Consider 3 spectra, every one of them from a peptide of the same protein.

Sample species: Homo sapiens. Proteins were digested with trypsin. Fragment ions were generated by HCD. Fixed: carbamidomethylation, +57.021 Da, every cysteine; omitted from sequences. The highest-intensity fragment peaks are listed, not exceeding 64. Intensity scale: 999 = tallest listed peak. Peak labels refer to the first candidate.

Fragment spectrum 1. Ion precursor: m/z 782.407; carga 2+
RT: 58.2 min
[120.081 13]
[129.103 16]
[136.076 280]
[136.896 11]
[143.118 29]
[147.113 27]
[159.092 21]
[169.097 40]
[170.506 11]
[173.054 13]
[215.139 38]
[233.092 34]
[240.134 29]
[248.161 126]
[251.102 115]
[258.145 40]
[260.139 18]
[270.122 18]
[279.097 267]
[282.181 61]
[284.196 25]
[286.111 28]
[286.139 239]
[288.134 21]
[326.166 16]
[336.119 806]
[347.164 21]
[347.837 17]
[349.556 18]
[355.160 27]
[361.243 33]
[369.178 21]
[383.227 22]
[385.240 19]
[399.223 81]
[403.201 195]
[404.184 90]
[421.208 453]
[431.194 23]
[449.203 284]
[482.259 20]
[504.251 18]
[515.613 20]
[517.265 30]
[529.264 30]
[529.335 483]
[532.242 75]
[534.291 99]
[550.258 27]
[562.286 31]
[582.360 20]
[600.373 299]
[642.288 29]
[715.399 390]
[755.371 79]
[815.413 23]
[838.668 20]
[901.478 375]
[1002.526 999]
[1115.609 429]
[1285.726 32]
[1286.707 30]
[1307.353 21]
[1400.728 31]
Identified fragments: y1-18 129.103 | imm Y 136.076 | y1 147.113 | imm W 159.092 | int AP 169.097 | int DG 173.054 | int IT 215.139 | int APA 240.134 | y2 248.161 | a2 251.102 | int TW-28 260.139 | int TW-18 270.122 | b2 279.097 | int PAI 282.181 | int GLI 284.196 | int DGL 286.139 | int TW 288.134 | b3 336.119 | int DAPA 355.160 | y3 361.243 | int PAIT 383.227 | int DGLI 399.223 | a4 421.208 | b4-18 431.194 | b4 449.203 | y5 529.335 | a5 534.291 | b5 562.286 | y6-18 582.360 | y6 600.373 | y7 715.399 | y8 901.478 | y9 1002.526 | y10 1115.609 | y12 1285.726
Proposed sequence: YDGLITWDAPAITK [99%]

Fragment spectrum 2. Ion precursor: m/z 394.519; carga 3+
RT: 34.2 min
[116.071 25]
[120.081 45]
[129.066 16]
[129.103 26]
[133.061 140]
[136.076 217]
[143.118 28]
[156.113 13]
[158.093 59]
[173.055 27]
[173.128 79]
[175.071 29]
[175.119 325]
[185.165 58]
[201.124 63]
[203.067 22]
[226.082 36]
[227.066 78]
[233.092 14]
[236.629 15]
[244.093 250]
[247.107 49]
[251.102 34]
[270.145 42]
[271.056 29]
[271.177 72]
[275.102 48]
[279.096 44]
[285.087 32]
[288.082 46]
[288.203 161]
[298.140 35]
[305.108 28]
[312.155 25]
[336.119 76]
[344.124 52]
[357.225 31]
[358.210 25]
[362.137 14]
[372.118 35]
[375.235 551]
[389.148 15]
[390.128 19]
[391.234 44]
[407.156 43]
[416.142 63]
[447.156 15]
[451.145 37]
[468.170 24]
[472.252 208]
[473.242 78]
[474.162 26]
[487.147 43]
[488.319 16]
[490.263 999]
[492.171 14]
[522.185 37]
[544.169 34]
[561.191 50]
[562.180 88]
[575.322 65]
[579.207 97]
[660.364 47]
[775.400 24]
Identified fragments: imm Y 136.076 | y1-17 158.093 | int DG 173.055 | int SI-28 173.128 | int DS-28 175.071 | y1 175.119 | int SI 201.124 | int DS 203.067 | b2-18 226.082 | b2-17 227.066 | y4-18^2 236.629 | b2 244.093 | int YD-28 251.102 | y2-17 271.177 | int YD 279.096 | y2 288.203 | int YDG 336.119 | y3-18 357.225 | y3-17 358.210 | y3 375.235 | b3-18 389.148 | b3-17 390.128 | b3 407.156 | y4-18 472.252 | y4 490.263 | b4 522.185 | b5-18 561.191 | b5-17 562.180 | b5 579.207 | y6 660.364 | y7 775.400
Proposed sequence: DQYDGLDSIR [99%]

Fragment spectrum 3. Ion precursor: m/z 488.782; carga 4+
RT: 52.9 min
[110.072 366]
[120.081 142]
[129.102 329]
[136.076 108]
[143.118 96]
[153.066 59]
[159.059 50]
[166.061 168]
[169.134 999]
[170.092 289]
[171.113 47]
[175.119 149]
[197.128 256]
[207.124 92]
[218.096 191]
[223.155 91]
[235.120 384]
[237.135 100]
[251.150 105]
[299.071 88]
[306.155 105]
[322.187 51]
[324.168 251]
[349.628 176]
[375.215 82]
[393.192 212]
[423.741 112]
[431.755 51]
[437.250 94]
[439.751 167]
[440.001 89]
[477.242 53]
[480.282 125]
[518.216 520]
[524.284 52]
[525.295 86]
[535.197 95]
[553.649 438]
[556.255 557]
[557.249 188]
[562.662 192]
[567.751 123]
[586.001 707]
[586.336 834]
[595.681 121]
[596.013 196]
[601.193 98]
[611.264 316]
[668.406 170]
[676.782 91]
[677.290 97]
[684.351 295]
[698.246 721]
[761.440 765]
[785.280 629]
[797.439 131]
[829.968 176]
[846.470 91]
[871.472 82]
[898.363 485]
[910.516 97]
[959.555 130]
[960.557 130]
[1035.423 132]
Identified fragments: imm H 110.072 | imm Y 136.076 | a2 169.134 | y1 175.119 | b2 197.128 | y3 393.192 | y14^4 439.751 | y14^4 isotope 440.001 | y13^3 553.649 | y4 556.255 | y14^3 586.001 | y14^3 isotope 586.336 | y11^2 668.406 | y5 684.351 | y12^2 761.440 | y6 797.439 | y13^2 829.968 | y7 910.516
Proposed sequence: PVPHWARVVILKYMSR [99%]

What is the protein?
Neuronal acetylcholine receptor subunit alpha-9 (CHRNA9, Q9UGM1).

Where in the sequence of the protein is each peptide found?
DQYDGLDSIR (97-106), YDGLITWDAPAITK (139-152), PVPHWARVVILKYMSR (332-347).

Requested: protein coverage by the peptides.
Covered: 40 of 479 residues = 8%.